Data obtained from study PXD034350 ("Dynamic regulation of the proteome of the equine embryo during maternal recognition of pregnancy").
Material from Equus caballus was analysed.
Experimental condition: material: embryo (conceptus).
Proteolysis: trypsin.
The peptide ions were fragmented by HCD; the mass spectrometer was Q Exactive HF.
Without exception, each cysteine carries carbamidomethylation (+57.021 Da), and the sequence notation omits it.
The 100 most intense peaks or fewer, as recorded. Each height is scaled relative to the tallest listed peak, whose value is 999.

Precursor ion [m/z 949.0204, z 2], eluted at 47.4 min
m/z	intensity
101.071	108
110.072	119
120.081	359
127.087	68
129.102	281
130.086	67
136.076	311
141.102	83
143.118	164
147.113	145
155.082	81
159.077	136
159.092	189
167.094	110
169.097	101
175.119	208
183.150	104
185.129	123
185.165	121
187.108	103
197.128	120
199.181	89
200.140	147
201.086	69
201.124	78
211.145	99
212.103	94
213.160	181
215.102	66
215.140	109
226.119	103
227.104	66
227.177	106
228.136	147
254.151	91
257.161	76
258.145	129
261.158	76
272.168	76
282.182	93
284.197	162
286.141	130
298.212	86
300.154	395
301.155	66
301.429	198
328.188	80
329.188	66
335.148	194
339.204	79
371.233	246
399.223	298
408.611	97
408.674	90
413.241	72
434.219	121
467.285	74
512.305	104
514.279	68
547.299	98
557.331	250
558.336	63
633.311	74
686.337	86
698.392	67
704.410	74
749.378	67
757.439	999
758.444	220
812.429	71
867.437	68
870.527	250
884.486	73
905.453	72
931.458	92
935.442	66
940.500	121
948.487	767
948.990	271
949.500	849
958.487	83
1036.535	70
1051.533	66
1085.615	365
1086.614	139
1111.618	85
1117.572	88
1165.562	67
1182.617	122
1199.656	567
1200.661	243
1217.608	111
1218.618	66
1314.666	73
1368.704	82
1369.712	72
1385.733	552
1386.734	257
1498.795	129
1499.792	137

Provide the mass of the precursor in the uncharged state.
1896.026 Da, i.e. (m/z − 1.00728) × 2.

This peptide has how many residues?
Residue count: 16.

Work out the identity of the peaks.
imm Q 101.071, imm W 159.092, y1 175.119, b2 185.129, internal ADV 286.141, b3 300.154, b3 iso1 301.155, internal DVL 328.188, y2 335.148, internal QIP 339.204, b4 399.223, y3 434.219, b5 512.305, y4 547.299, b6 698.392, y6 757.439, y6 iso1 758.444, b7 812.429, y7 870.527, prec-NH3^2+ 940.500, y9 1085.615, y9 iso1 1086.614, y10-NH3 1182.617, y10 1199.656, y10 iso1 1200.661, y11-NH3 1368.704, y11-NH3 iso1 1369.712, y11 1385.733, y11 iso1 1386.734, y12 1498.795, y12 iso1 1499.792

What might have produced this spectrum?
LADVLWNSQIPLLVCR - 0.99

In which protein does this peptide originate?
NEDD8-activating enzyme E1 regulatory subunit (NAE1, A0A9L0RPT4), residues 131 to 146 (not unique: other genes encoding it, 1).